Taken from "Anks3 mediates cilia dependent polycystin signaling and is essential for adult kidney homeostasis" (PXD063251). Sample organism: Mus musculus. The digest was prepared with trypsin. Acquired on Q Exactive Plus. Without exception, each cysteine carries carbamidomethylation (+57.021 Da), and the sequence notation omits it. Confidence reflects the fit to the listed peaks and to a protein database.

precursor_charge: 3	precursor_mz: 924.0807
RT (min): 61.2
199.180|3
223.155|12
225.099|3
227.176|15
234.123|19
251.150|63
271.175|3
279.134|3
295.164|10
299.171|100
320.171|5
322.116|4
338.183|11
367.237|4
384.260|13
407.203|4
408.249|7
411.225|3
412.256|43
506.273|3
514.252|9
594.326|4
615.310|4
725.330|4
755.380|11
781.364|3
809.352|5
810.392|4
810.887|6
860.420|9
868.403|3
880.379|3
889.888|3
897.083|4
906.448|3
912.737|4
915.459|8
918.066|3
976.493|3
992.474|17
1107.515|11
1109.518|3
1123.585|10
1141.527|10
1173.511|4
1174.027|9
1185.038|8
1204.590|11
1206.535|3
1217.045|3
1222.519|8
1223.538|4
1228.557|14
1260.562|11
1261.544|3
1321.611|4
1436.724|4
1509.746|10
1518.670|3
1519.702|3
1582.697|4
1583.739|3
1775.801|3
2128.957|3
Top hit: LHSSPQMAAQHNM(ox)VDDGSGGVEIW(diox)R - 0.30 / LHSSPQM(ox)AAQHNMVDDGSGGVEIW(diox)R - 0.05
Same sequence; the site is what is uncertain.
Precursor neutral mass: 2769.220 Da
Peak identities (first sequence): y3 +IW(diox)R at 506.273, y9 at 992.474, y10 +D at 1107.515, y11 +D at 1222.519, y12 +V at 1321.611, y14 +NM(ox) at 1582.697, y21^2 at 1173.511, y22^2 +S at 1217.045, y23^2 +S at 1260.562, b2 +LH at 251.150, b3 +S at 338.183, b7 at 781.364, b13^2 at 725.330, b16^2 +VDD at 889.888, y21-CH4SO^2 at 1141.527, y22-CH4SO^2 at 1185.038, y23-CH4SO^2 at 1228.557, b3-H2O at 320.171, b4-H2O at 407.203, a2 at 223.155, precursor-H2O^3 at 918.066